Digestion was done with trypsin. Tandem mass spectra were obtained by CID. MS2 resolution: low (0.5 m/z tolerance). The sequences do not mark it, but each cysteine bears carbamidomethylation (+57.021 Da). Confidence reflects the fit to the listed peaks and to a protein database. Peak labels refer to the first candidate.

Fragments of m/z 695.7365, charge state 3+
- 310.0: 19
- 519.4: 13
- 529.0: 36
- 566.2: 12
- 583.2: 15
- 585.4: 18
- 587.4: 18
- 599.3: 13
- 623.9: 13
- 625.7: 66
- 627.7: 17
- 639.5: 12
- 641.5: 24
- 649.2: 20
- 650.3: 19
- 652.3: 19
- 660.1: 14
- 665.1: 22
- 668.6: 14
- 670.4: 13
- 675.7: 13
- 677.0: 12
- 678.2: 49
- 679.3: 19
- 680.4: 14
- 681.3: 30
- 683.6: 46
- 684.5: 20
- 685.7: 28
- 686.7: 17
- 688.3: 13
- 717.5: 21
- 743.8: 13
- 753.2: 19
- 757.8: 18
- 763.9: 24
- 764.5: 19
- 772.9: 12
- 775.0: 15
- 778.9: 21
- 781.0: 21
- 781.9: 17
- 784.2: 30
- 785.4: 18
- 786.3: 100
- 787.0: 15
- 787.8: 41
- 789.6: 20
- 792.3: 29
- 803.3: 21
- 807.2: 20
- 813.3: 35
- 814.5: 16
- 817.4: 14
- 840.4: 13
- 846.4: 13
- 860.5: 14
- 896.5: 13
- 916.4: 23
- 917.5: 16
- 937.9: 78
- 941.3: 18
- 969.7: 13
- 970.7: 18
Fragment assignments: 529.0 (b9++), 566.2 (b5-NH3), 583.2 (b5), 585.4 (b10++), 688.3 (y6), 786.3 (y7-NH3), 803.3 (y7), 813.3 (b7), 896.5 (b16++), 916.4 (y8), 917.5 (y8 13C), 941.3 (b8)
Ranked matches:
#1 RELALTEKDIIDLPALFK | 0.99
Modifications: none; Molecular formula: C96H161N23O28; Precursor error: -0.2 ppm; Explained intensity: 22%; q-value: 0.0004